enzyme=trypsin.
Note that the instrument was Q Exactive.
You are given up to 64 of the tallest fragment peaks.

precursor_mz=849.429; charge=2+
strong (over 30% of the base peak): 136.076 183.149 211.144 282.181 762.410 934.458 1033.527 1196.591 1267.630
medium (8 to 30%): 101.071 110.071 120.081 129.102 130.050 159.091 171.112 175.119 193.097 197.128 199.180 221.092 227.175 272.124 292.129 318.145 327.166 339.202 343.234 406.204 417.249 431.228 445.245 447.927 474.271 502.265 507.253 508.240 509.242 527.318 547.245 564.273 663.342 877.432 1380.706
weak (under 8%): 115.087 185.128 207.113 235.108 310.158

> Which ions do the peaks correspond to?
y1 +R (175.119); y4 +GSS (406.204); y5 +T (507.253); y6 +G (564.273); y7 +V (663.342); y8 +V (762.410); y9 +D (877.432); y10 +G (934.458); y11 +V (1033.527); y12 +Y (1196.591); y13 +A (1267.630); y14 +L (1380.706); b2 +GY (221.092); b3 +P (318.145); b4 +L (431.228); b5 +A (502.265); y6-17 (547.245); a2 (193.097); a5 (474.271); PL-28 internal (183.149); LA internal (185.128); AY-28 internal (207.113); PL internal (211.144); AY internal (235.108); VGD internal (272.124); PLA internal (282.181); YPLA internal (445.245); imm(Y) (136.076)

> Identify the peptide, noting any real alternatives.
1. GYPLAYVGDVVGTGSSR, probability 99%

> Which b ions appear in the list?
b2, b3, b4 and b5.

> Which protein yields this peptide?
Aconitate hydratase B (Synpcc7942_0903, Q31PT6), residues 221 to 237.